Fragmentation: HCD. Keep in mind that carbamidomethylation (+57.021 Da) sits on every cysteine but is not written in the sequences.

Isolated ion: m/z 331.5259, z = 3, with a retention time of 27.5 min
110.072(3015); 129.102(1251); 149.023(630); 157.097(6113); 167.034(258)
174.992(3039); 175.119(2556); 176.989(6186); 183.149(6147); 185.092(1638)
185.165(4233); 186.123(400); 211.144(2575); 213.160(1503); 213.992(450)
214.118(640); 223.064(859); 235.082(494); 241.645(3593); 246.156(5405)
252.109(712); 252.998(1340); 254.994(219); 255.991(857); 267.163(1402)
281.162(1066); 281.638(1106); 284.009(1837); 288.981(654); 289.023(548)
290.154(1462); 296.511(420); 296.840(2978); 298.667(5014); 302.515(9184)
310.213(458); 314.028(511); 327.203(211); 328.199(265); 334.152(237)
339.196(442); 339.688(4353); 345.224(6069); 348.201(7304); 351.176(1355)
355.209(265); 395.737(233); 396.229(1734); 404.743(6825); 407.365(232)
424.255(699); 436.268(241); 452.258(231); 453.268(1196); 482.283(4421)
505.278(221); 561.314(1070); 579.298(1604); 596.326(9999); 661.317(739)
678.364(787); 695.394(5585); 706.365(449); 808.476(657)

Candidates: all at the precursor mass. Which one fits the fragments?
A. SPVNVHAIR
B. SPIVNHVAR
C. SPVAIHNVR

SPIVNHVAR (B).

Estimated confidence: very strong
Annotated peaks: y1 at 175.12, y2 at 246.16, y3 at 345.22, y4 at 482.28, y4^2 at 241.65, y5 at 596.33, y5^2 at 298.67, y6 at 695.39, y6^2 at 348.20, y7 at 808.48, y7^2 at 404.74, y8^2 at 453.27, y8^3 at 302.52, b2 at 185.09, y3-NH3 at 328.20, y5-NH3 at 579.30, y5-NH3^2 at 290.15, y6-NH3 at 678.36, y6-NH3^2 at 339.69, y7-NH3^2 at 396.23, a2 at 157.10, int(PI-CO) at 183.15, int(IV-CO) at 185.17, int(VN-CO) at 186.12, int(PI) at 211.14, int(IV) at 213.16, int(VN) at 214.12, int(NH) at 252.11, int(PIV) at 310.21, int(IVN) at 327.20, int(VNH) at 351.18, int(PIVN) at 424.26, int(PIVNH) at 561.31, imm H at 110.07